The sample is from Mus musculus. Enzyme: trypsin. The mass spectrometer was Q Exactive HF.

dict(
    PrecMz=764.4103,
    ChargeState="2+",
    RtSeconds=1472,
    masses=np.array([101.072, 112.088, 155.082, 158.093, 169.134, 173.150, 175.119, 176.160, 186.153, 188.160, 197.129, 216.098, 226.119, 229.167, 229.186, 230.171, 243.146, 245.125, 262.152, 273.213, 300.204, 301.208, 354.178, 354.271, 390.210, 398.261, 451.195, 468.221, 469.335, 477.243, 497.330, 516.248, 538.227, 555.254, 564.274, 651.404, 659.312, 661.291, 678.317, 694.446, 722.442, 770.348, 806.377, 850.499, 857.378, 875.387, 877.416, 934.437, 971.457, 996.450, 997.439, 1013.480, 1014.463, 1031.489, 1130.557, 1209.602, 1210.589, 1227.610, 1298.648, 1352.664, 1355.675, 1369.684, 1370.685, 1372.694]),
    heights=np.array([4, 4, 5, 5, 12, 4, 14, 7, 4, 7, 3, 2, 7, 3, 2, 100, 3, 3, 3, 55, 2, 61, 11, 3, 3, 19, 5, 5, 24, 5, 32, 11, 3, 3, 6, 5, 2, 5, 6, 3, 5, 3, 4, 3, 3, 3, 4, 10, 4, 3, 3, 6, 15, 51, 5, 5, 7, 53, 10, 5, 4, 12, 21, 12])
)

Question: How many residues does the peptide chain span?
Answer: 13 residues in total.

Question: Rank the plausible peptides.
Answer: [TMT6plex]-APVPGAQNSSQSR
Reliability: 0.99

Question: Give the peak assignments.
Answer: y1 (175.119), y2 (262.152), y3 (390.210), y4 (477.243), y5 (564.274), y6 (678.317), y7 (806.377), y8 (877.416), y9 (934.437), y10 (1031.489), y10^2 (516.248), y11 (1130.557), y12 (1227.610), b1 (301.208), b2 (398.261), b3 (497.330), b5 (651.404), b6 (722.442), b7 (850.499), y1-NH3 (158.093), y2-NH3 (245.125), y6-NH3 (661.291), y10-H2O (1013.480), y10-NH3 (1014.463), y12-H2O (1209.602), y12-NH3 (1210.589), a1 (273.213), a3 (469.335), a6 (694.446), internal-PG (155.082), internal-PV-CO (169.134), internal-PV (197.129), internal-SQ (216.098), internal-PGA (226.119), internal-PGAQ (354.178), internal-PGAQN (468.221), internal-PGAQNS (555.254), imm Q (101.072), imm R-NH3 (112.088), tag ion (230.171)

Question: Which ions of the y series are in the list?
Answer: y1, y2, y3, y4, y5, y6, y7, y8, y9, y10, y11 and y12.

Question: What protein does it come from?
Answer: Stomatin-like protein 2, mitochondrial (Stoml2, Q99JB2), residues 322 to 334.

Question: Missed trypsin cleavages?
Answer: It has none.